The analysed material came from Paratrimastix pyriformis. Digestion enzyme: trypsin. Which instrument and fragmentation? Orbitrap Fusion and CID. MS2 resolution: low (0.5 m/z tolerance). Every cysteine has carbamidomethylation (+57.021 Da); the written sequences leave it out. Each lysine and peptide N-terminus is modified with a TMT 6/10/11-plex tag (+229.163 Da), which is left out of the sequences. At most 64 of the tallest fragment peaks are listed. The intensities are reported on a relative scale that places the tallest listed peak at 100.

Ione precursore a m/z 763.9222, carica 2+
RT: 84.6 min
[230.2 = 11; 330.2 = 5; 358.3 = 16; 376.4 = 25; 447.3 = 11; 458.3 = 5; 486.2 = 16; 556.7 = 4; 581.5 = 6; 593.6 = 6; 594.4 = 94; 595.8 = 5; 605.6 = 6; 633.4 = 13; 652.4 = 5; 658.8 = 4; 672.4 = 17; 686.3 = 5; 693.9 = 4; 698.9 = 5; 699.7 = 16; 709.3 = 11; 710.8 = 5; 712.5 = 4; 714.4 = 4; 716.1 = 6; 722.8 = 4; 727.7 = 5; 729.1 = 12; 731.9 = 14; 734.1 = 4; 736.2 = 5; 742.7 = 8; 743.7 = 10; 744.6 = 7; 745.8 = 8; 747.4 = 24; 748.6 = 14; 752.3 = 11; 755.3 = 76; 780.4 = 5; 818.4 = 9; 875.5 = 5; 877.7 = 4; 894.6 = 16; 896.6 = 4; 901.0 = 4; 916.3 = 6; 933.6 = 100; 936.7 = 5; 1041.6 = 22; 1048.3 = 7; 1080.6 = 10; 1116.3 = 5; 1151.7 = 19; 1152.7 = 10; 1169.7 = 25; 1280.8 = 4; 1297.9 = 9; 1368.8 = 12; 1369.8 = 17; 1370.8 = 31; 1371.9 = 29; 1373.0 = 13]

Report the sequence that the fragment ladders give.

Precursor: m/z 763.9222; charge: 2+; neutral mass: 1525.830 Da.

From a start of water plus a proton (19.018), the y ions read from the C-terminal end:
y1 376.4: +357.4 = K(+229.16)
y2 447.3: +70.9 = A
y3 594.4: +147.1 = F
y ion 780.4: +186.0 = a mass that would fit W, or A + D, or E + G, or S + V
y ion 894.6: +114.2 = N
y ion 1041.6: +147.0 = F
y ion 1169.7: +128.1 = Q
Gap between the last y ion and the whole peptide (MH+): 357.1 = Q with the terminal +229.16

For the b series, read from the N-terminus and start from a proton (1.007):
b1 358.3: +357.3 = Q with the terminal +229.16
b2 486.2: +127.9 = Q
b3 633.4: +147.2 = F
b4 747.4: +114.0 = N
b5 818.4: +71.0 = A
b6 933.6: +115.2 = D
b7 1080.6: +147.0 = F
b8 1151.7: +71.1 = A
What remains between the final b ion and the whole peptide (MH+, less water)? 357.1 = K(+229.16)

The matching peptide is QQFNADFAK; 1525.829 Da is its calculated mass.

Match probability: 0.99
Ion assignments: 330.2 is a1; 358.3 is b1; 376.4 is y1; 447.3 is y2; 458.3 is a2; 486.2 is b2; 594.4 is y3; 633.4 is b3; 747.4 is b4; 748.6 is b4 isotope; 755.3 is p-H2O++; 780.4 is y5; 818.4 is b5; 894.6 is y6; 933.6 is b6; 1041.6 is y7; 1080.6 is b7; 1151.7 is b8; 1152.7 is b8 isotope; 1169.7 is y8